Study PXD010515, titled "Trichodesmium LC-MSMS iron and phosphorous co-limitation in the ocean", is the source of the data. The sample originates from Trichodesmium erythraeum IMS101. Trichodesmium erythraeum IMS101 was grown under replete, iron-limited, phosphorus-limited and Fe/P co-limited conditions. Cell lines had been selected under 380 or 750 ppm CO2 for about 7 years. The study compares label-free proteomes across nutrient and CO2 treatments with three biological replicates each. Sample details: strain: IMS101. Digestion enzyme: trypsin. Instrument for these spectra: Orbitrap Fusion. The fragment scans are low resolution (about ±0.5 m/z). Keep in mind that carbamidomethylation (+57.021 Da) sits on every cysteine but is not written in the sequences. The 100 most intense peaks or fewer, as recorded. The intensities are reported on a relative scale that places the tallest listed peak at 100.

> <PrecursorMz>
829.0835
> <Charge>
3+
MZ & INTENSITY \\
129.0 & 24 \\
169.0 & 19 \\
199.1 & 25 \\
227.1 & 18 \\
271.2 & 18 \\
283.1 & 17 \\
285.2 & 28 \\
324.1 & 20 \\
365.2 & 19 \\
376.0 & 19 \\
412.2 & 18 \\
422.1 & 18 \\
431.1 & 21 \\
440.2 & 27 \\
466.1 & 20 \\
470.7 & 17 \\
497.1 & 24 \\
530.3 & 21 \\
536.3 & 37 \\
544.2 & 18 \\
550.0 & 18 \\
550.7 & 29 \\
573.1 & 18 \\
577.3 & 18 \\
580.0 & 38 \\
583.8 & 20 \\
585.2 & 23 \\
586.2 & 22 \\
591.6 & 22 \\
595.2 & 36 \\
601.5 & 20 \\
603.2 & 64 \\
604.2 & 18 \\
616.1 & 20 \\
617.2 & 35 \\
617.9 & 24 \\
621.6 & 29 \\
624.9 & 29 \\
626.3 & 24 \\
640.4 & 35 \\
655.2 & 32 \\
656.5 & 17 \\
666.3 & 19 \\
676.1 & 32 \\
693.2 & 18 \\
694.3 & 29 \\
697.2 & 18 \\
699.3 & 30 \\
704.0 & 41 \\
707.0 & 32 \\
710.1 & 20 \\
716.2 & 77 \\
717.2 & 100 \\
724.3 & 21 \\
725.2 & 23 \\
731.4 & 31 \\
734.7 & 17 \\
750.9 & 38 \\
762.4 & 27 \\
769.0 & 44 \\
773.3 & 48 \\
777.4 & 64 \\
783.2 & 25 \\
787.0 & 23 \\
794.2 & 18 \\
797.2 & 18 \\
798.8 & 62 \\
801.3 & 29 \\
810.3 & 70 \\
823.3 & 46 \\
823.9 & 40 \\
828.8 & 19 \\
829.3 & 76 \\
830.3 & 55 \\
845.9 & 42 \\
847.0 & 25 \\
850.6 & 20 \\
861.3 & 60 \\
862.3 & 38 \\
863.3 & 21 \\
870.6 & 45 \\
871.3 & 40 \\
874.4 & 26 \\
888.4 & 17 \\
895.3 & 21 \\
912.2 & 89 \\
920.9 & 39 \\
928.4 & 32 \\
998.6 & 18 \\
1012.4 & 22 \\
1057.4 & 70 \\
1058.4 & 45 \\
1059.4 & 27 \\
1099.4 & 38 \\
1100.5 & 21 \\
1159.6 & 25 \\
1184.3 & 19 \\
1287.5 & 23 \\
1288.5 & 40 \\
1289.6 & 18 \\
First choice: NSTHYLIVNGVETPVHETEFAK (0.99)
Modified residues: none
Cleavages seen: 11 of 21
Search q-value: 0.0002
Measured neutral mass: 2484.229 Da
Stretches of unproven order: N1-H4, I7-V8, N9-G10, E12-T13, P14-V15, T18-E19, F20-K22
Peak labels: 716.2: b6, 1057.4: y9, 603.2: b5, 861.3: y7, 823.3: p-H2O^3, 1058.4: y9 isotope, 862.3: y7 isotope, 1099.4: b10, 595.2: y5, 928.4: b8, 699.3: b6-NH3, 694.3: y12^2, 801.3: a7, 440.2: b4, 129.0: y1-H2O, 1287.5: y11, 431.1: y7^2, 724.3: y6, 1100.5: b10 isotope, 365.2: y3, 422.1: b4-H2O, 604.2: b5 isotope